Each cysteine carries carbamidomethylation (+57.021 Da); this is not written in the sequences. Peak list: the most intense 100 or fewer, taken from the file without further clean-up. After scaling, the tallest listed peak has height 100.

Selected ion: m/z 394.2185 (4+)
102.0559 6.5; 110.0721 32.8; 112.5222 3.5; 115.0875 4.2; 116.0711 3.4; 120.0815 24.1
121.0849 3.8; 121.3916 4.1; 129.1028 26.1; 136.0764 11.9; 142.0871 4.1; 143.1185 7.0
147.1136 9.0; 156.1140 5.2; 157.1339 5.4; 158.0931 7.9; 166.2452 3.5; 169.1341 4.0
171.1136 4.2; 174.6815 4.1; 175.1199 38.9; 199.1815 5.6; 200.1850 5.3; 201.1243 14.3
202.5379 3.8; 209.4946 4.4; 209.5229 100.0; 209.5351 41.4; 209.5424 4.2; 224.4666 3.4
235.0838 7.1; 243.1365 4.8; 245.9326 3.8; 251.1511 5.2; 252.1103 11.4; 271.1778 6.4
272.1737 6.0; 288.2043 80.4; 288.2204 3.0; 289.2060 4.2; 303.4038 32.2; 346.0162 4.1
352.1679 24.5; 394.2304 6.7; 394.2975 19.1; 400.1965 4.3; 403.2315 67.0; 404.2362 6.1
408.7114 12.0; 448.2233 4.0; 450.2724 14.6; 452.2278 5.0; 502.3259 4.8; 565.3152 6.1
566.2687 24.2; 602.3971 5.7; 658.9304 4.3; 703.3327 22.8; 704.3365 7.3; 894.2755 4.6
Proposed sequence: NHSNIHILEIDLR - confident, 99%
Chemical formula: C68H112N22O21
Monoisotopic mass: 1572.8372 Da
Bond coverage: 7 of 12
From protein: LD36273p (sni, Q9W3H4)
Residues: 50-62
Neutral mass: 1572.845 Da
Order taken from the database: N1-H2, S3-I5, L8-I10
Matched peaks:
- 102.06: immonium E
- 110.07: immonium H
- 158.09: y1-NH3
- 175.12: y1
- 235.08: b2-NH3
- 243.14: LE internal
- 251.15: IH internal
- 252.11: b2
- 271.18: y2-NH3
- 288.20: y2
- 289.21: y2 isotope
- 352.17: b6++
- 400.20: b7-NH3++
- 403.23: y3
- 404.24: y3 isotope
- 408.71: b7++
- 452.23: HSNI internal
- 566.27: b5
- 703.33: b6
- 704.34: b6 isotope

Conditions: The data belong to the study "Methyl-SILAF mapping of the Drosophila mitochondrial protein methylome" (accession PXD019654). Species of origin: Drosophila melanogaster. The peptides result from digestion with trypsin. The fragmentation method was HCD.